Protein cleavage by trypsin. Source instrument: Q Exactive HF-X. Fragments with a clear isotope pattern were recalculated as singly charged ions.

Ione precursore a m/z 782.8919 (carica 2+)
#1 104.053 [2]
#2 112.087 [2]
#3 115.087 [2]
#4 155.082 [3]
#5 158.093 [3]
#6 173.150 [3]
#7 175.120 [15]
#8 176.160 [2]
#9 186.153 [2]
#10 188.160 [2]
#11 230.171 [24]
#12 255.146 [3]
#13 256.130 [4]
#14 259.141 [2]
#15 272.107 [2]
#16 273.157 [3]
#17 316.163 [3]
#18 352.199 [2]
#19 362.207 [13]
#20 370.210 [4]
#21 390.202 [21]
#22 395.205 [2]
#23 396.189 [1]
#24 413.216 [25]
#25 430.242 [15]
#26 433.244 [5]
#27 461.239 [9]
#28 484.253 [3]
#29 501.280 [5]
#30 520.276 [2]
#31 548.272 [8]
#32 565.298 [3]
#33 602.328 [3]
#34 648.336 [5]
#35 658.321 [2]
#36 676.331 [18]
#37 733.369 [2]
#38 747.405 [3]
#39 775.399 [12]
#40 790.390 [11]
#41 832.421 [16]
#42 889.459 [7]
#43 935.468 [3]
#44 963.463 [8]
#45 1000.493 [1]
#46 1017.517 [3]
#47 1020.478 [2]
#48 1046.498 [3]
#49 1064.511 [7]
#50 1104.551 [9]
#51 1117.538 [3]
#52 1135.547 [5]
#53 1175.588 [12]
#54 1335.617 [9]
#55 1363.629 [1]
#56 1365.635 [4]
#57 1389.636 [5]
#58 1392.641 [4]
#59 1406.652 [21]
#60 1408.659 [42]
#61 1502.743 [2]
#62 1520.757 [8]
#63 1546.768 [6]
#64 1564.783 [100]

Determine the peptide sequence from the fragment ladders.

Precursor m/z 782.8919 at 2+ works out to 1563.769 Da neutral mass.

y ladder as read from the C-terminus, with water plus a proton (19.018) as the base:
y1 175.120: +156.102 = R
y? 430.242: +255.122 = a gap (residues unknown)
y? 501.280: +71.038 = A
y? 602.328: +101.048 = T
y? 733.369: +131.041 = M
y? 790.390: +57.021 = G
y? 889.459: +99.069 = V
y? 1017.517: +128.058 = Q
y? 1104.551: +87.034 = S
y? 1175.588: +71.037 = A
Last y -> MH+ (whole peptide): 389.19 = C(+57.02) with the terminal +229.16

The b-ion series, read from the N-terminus, with a start of 1.007 (one proton):
b1 390.202: +389.195 = C(+57.02) with the terminal +229.16
b2 461.239: +71.037 = A
b3 548.272: +87.033 = S
b4 676.331: +128.059 = Q
b5 775.399: +99.068 = V
b6 832.421: +57.022 = G
b7 963.463: +131.042 = M
b8 1064.511: +101.048 = T
b9 1135.547: +71.036 = A

What the steps support is [+229.1629]-C[+57.0215]ASQVGMTA[255.122]R; they leave the rest open.

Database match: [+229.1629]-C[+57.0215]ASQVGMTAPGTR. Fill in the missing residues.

255.122: PGT, 255.122 by calculation
The peptide's calculated mass is 1563.770 Da.

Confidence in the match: very high, 99%
Peak annotations: {"104.053": "M immonium", "112.087": "R-NH3 immonium", "155.082": "int(PG)", "158.093": "y1-NH3+", "175.120": "y1+", "230.171": "whole tag", "256.130": "int(PGT)", "259.141": "y2-NH3+", "316.163": "y3-NH3+", "362.207": "a1+", "390.202": "b1+", "413.216": "y4-NH3+", "430.242": "y4+", "433.244": "a2+", "461.239": "b2+", "484.253": "y5-NH3+", "501.280": "y5+", "520.276": "a3+", "548.272": "b3+", "602.328": "y6+", "648.336": "a4+", "658.321": "b4-H2O+", "676.331": "b4+", "733.369": "y7+", "747.405": "a5+", "775.399": "b5+", "790.390": "y8+", "832.421": "b6+", "889.459": "y9+", "935.468": "a7+", "963.463": "b7+", "1000.493": "y10-NH3+", "1017.517": "y10+", "1046.498": "b8-H2O+", "1064.511": "b8+", "1104.551": "y11+", "1117.538": "b9-H2O+", "1135.547": "b9+", "1175.588": "y12+", "1564.783": "parent+"}